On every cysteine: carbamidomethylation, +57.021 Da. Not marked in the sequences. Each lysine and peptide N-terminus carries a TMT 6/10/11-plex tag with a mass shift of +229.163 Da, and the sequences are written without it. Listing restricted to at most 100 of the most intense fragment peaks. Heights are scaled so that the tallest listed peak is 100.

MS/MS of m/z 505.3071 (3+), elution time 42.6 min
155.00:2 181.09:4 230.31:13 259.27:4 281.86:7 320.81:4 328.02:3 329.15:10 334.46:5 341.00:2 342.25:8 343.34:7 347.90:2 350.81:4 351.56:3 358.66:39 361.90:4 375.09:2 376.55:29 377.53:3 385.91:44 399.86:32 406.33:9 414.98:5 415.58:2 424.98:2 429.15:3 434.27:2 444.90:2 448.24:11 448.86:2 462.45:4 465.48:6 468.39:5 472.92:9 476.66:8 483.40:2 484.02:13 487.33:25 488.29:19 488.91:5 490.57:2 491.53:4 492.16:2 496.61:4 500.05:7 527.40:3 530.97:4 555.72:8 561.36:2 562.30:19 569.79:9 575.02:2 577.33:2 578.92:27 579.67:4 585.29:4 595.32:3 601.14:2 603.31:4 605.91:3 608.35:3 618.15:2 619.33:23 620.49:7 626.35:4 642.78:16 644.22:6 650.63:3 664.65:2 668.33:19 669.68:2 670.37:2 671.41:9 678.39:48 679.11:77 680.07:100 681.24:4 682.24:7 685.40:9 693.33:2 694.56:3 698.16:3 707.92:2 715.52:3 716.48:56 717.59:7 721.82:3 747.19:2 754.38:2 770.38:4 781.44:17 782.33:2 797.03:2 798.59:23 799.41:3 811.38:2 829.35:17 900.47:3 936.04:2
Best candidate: MRPALPGWK
P(correct): 0.99
Modifications: only the fixed ones
Calculated mass: 1512.9005 Da
Precursor mass error: -0.7 ppm
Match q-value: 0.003
Precursor neutral mass: 1512.899 Da
Specificity: one end was not made by the enzyme
Peak labels:
y4 2+ 358.66
b5 2+ 399.86
b6 2+ 448.24
b7 2+ 476.66
y2 562.30
b8 2+ 569.79
y3 619.33
y3 13C 620.49
b4 685.40
y4 716.48
y4 13C 717.59
b5 798.59
b5 13C 799.41
y5 829.35
y6 900.47

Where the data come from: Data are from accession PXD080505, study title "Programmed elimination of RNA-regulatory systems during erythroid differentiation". Species listed for the study: Homo sapiens and Mus musculus. Recorded for this sample: material: sorted blood reticulocytes; method: TMT multiplexed, SPS-MS3 with FAIMS; fraction: BPRP fraction 10. Proteins were cut into peptides with trypsin. The fragments were produced by CID. Fragments were measured at unit resolution, so match them within 0.5 m/z.